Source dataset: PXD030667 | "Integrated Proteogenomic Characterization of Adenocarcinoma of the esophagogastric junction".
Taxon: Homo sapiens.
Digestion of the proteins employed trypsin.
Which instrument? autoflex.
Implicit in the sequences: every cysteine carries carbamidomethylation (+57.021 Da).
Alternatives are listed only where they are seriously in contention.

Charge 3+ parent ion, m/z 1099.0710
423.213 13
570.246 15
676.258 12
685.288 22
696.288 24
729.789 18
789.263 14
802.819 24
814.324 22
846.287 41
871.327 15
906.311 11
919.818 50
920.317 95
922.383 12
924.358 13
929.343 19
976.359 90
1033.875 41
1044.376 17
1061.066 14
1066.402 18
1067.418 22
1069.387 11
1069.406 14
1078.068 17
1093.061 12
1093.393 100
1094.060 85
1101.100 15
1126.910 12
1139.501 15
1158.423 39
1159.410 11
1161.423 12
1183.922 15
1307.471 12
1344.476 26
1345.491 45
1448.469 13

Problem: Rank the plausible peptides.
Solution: SQLDDHPES[Phospho]DDEENFIDANDDEDM[Oxidation]EKF
Confidence: 0.98

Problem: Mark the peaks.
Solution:
- 423.213: y3
- 570.246: y4
- 685.288: y5
- 814.324: y6
- 929.343: y7
- 1044.376: y8
- 1158.423: y9
- 1344.476: y11
- 802.819: y13(2+)
- 924.358: y15(2+)
- 696.288: b6
- 922.383: b8
- 1448.469: b12
- 789.263: b13(2+)
- 846.287: b14(2+)
- 919.818: b15(2+)
- 976.359: b16(2+)
- 1033.875: b17(2+)
- 1069.406: b18(2+)
- 1183.922: b20(2+)
- 1066.402: prec-H3PO4(3+)
- 1093.061: prec-H2O(3+)
- 1093.393: prec-NH3(3+)
- 920.317: b15(2+) isotope

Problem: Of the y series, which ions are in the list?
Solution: y3, y4, y5, y6, y7, y8, y9, y11, y13 and y15.